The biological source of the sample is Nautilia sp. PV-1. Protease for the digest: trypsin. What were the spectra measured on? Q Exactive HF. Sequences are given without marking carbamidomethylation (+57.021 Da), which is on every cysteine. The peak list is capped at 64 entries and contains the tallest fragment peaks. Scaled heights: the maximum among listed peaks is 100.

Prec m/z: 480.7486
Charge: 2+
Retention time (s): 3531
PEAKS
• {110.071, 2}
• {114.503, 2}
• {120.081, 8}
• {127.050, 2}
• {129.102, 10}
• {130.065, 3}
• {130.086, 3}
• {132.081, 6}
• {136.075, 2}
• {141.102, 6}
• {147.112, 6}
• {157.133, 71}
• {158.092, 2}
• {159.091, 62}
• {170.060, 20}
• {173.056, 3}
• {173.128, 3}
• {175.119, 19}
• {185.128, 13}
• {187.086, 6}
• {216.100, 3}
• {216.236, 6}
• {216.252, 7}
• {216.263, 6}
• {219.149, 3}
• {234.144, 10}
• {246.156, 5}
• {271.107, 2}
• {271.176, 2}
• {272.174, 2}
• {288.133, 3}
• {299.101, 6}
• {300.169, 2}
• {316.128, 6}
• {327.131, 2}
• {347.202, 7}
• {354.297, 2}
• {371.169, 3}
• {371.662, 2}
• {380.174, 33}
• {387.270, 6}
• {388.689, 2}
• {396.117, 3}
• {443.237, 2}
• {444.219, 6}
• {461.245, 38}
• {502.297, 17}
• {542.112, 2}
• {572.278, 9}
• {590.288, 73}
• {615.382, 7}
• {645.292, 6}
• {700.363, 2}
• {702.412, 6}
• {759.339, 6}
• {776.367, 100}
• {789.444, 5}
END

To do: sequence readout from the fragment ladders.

The precursor is at m/z 480.7486, its charge is 2+, and its neutral mass is 959.483 Da.

y ions, from the C-terminus, starting at water plus a proton (19.018):
y1 175.119: +156.101 = R
y2 246.156: +71.037 = A
y3 347.202: +101.046 = T
y4 461.245: +114.043 = N
y5 590.288: +129.043 = E
y6 776.367: +186.079 = W
Interval from the last y ion to the full peptide (MH+): 184.12 = possibly A + L/I (order not shown)

The steps fix [184.12 Da]WENTAR, where a mass stands for residues that they leave open.

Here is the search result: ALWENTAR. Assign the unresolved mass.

AL accounts for the 184.12 gap (calc. 184.121).
The peptide's calculated mass is 959.482 Da.

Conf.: 99%
Fragment annotation:
157.133 → a2
158.092 → y1-NH3
159.091 → Imm-W
175.119 → y1
185.128 → b2
246.156 → y2
272.174 → int LW-CO
288.133 → int WE-CO
300.169 → int LW
316.128 → int WE
347.202 → y3
380.174 → y6-NH3(2+)
388.689 → y6(2+)
443.237 → y4-H2O
444.219 → y4-NH3
461.245 → y4
572.278 → y5-H2O
590.288 → y5
759.339 → y6-NH3
776.367 → y6
Probably mixed in: GDSSIDVIR [z=2] - b2 173.056, y3 387.270, y4 502.297, y5 615.382, y6 702.412, y7 789.444